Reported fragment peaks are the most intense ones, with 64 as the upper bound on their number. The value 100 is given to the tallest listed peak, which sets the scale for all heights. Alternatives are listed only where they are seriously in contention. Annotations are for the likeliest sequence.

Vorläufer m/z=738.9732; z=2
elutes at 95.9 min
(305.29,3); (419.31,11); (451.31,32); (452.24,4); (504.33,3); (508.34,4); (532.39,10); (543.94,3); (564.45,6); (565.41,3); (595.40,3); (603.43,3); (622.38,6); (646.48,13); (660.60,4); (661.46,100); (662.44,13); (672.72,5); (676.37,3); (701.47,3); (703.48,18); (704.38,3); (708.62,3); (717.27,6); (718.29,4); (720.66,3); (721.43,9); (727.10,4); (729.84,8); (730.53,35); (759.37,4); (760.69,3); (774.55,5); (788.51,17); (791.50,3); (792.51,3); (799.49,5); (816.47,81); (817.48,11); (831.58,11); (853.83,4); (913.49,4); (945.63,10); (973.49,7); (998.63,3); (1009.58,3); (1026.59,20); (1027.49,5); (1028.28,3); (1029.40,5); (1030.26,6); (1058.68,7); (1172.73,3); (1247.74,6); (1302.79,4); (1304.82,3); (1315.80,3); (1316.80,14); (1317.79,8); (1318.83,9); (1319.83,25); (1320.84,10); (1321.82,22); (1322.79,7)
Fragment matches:
ion	m/z
y1	451.31
y2	564.45
y3	661.46
y4	774.55
y5	831.58
y6	945.63
y7	1058.68
b1	419.31
b2	532.39
b3	646.48
b4	703.48
b5	816.47
b6	913.49
b7	1026.59
b5-NH3	799.49
b7-NH3	1009.58
a2	504.33
a5	788.51
a7	998.63
prec-H2O^2	729.84
y1 isotope	452.24
y2 isotope	565.41
y3 isotope	662.44
b4 isotope	704.38
b5 isotope	817.48
b7 isotope	1027.49
Putative IDs:
#1 [TMTpro]-NLNGLPIK[TMTpro] | very strong, 99%
Formula: C55[13C]14H119N13[15N]4O17; Calculated mass: 1475.9321 Da; Precursor mass error: -0.2 ppm; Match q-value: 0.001

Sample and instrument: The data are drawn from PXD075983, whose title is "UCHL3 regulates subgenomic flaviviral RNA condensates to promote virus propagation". Species sampled: Homo sapiens. Sample conditions: strain: HEK293; material: streptavidin pulldown of cell lysate; extract: biotinylated proteins (BASU proximity labelling, streptavidin enrichment); mixed conditions: ZIKV sfRNA-BoxB or control RNA motif, Zika virus or mock infection. Proteolysis was carried out with trypsin. The fragmentation method was CID, and the measurements were made on Q Exactive HF. Expect fragment mass errors of up to 0.5 m/z.